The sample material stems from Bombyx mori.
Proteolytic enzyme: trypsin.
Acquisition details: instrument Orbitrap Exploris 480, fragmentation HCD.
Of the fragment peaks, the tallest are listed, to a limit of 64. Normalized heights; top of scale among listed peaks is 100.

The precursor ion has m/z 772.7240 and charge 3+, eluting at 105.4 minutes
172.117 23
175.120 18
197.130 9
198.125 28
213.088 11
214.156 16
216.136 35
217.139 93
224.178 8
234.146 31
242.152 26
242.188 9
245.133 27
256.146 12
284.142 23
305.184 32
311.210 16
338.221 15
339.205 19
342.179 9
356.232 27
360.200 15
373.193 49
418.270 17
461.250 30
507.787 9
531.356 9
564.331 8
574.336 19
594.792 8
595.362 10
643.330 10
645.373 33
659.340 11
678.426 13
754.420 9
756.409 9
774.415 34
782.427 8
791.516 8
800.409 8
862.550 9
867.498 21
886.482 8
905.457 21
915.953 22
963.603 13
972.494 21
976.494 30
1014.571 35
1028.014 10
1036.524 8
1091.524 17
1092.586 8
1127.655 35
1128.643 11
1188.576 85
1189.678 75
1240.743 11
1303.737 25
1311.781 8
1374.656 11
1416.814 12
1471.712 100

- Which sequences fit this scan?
  #1 MLQLGSSKPWPDAMEAITGQR 99%

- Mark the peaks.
  175.120 -> y1; 360.200 -> y3; 461.250 -> y4; 574.336 -> y5; 645.373 -> y6; 774.415 -> y7; 905.457 -> y8; 976.494 -> y9; 1091.524 -> y10; 1188.576 -> y11; 594.792 -> y11(2+); 1374.656 -> y12; 1471.712 -> y13; 800.409 -> y14(2+); 915.953 -> y17(2+); 972.494 -> y18(2+); 1036.524 -> y19(2+); 245.133 -> b2; 373.193 -> b3; 756.409 -> y7-18; 1028.014 -> y19-17(2+); 217.139 -> a2; 198.125 -> internal-SK-18; 213.088 -> internal-PD; 214.156 -> internal-LQ-28; 216.136 -> internal-SK; 242.152 -> internal-LQ; 256.146 -> internal-PW-28; 284.142 -> internal-PW
Probably mixed in: KLNPETALFIIASK [z=2] - 234.146 -> y2; 242.188 -> b2; 305.184 -> y3; 356.232 -> b3; 418.270 -> y4; 531.356 -> y5; 678.426 -> y6; 754.420 -> b7; 862.550 -> y8; 867.498 -> b8; 1014.571 -> b9; 1127.655 -> b10; 1240.743 -> b11; 1303.737 -> y12; 1311.781 -> b12; 1416.814 -> y13